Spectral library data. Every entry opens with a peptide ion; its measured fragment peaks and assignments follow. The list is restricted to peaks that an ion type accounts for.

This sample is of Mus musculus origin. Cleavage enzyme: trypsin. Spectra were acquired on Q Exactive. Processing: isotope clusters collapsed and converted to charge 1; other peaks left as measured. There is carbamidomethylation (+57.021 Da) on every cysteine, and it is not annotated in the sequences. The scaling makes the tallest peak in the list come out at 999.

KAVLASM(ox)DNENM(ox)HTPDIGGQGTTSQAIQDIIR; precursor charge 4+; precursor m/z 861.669
828.493  999 y7
757.458  911 y6
644.375  704 y5
1043.584  559 y9
956.558  417 y8
401.289  337 y3
516.319  303 y4
1144.631  262 y10
288.202  179 y2
483.330  159 b5
299.209  123 b3
627.357  112 y5-NH3
939.532  106 y8-NH3
412.292  95 b4
287.136  51 QGT internal
242.150  46 IQ internal
357.177  46 IQD internal
568.273  44 PDIGGQ internal
244.093  41 NE internal
832.422  35 b8
356.193  33 IGGQ internal
281.197  31 b3-H2O
1302.699  30 y12
552.356  30 b6-H2O
1189.535  29 b11
787.856  27 b14²⁺
1007.442  27 b19²⁺
Match confidence: confident

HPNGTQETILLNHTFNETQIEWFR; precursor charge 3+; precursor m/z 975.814
235.119  999 b2
331.152  859 b3-H2O
1369.654  796 y10
1470.703  644 y11
1222.589  426 y9
979.495  391 y7
508.267  299 y3
1607.753  273 y12
1721.809  268 y13
960.453  208 b9-H2O
1108.542  198 y8
1091.541  174 b10
1073.535  174 b10-H2O
637.313  149 y4
1300.665  142 b12-H2O
847.365  138 b8-H2O
878.452  124 y6
750.396  117 y5
1703.769  110 y13-H2O
1834.866  106 y14
1452.687  103 y11-H2O
212.103  100 PN internal
1318.663  95 b12
978.462  95 b9
865.386  81 b8
252.110  77 NH internal
239.114  68 HT internal
322.189  63 y2
1186.613  61 b11-H2O
269.125  60 PNG internal
217.109  60 b2-H2O
Match confidence: confident